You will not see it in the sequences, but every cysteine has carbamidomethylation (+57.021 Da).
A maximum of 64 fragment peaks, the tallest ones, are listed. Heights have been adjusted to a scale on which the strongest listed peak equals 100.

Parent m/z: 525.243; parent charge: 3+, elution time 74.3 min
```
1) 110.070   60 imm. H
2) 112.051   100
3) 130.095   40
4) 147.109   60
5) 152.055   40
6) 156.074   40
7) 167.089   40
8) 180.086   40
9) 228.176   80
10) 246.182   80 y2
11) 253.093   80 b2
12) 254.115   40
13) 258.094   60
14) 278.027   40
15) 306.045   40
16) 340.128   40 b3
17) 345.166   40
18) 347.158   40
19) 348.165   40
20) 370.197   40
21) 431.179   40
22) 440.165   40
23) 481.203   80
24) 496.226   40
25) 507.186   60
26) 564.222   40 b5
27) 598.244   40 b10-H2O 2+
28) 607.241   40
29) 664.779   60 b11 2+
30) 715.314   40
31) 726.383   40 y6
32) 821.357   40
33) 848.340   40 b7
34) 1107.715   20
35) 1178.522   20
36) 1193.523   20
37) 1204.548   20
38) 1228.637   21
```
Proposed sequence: DHSSHFHHLDDVK [90%]
Molecular formula: C68H96N22O22; Theoretical neutral mass: 1572.7070 Da; Matched intensity: 28%; Backbone bonds with an ion: 5 of 12; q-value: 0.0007; Observed mass: 1572.707 Da; Residues the ladder does not order: D1-H2, S4-H5, F6-H7, H8-D11, V12-K13

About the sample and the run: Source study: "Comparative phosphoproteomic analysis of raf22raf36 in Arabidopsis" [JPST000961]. In terms of species, the sample is from Arabidopsis thaliana. Digest: trypsin. For these measurements the instrument was TripleTOF 5600.